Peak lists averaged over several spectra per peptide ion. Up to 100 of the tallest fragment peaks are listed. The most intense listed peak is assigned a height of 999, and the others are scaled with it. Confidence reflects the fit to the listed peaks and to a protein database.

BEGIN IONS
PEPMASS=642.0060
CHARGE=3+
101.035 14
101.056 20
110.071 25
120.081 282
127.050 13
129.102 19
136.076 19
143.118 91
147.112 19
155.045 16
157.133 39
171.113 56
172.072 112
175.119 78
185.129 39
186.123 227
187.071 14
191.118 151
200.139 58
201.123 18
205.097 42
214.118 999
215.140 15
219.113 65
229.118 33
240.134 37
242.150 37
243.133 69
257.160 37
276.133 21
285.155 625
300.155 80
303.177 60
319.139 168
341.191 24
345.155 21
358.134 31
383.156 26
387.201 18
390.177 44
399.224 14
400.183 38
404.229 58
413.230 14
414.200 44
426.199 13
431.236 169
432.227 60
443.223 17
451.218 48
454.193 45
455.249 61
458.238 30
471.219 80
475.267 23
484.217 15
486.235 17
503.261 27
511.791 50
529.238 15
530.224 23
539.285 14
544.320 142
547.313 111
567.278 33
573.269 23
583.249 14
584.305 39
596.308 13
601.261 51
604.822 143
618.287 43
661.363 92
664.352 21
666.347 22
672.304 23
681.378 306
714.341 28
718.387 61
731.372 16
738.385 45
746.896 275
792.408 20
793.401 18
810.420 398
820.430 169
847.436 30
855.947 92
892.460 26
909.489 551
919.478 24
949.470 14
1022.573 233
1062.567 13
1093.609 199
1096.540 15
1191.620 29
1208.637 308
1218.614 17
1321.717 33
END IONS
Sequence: [+43.0058]-GIAFGNIDAIVEHIQQR (firm)
Formula: C84H134N26O26
Explained intensity: 85%
Bonds covered: 16 of 16
Source protein: Probable ketoamine kinase YniA (yniA, P77739)
Protein positions: 163-179
Peak annotations: {"101.035": "b(1)+", "110.071": "imm. H", "120.081": "imm. F", "157.133": "int(IA-CO)", "172.072": "int(GN)", "175.119": "y(1)+", "185.129": "int(IA)", "186.123": "a(2)+", "187.071": "int(DA)", "191.118": "int(AF-CO)", "201.123": "int(ID-CO)", "205.097": "int(FG)", "214.118": "b(2)+", "219.113": "int(AF)", "229.118": "int(ID)", "242.150": "int(IQ)", "257.160": "a(3)+", "276.133": "int(AFG)", "285.155": "b(3)+", "300.155": "int(IDA)", "303.177": "y(2)+", "319.139": "int(FGN)", "341.191": "y(5)++", "390.177": "int(AFGN)", "399.224": "int(DAIV)", "400.183": "int(GNID)", "404.229": "a(4)+", "413.230": "y(3)-H2O+", "414.200": "int(NIDA)", "431.236": "y(3)+", "432.227": "b(4)+", "455.249": "y(7)++", "511.791": "y(8)++", "544.320": "y(4)+", "547.313": "y(9)++", "596.308": "y(10)-NH3++", "604.822": "y(10)++", "661.363": "y(11)++", "664.352": "y(5)-NH3+", "681.378": "y(5)+", "718.387": "y(12)++", "738.385": "b(14)-H2O++", "746.896": "y(13)++", "792.408": "y(6)-H2O+", "793.401": "y(6)-NH3+", "810.420": "y(6)+", "820.430": "y(14)++", "847.436": "y(15)-NH3++", "855.947": "y(15)++", "892.460": "y(7)-NH3+", "909.489": "y(7)+", "1022.573": "y(8)+", "1093.609": "y(9)+", "1191.620": "y(10)-NH3+", "1208.637": "y(10)+", "1321.717": "y(11)+"}

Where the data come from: Species: Escherichia coli. Method used for fragmentation: HCD.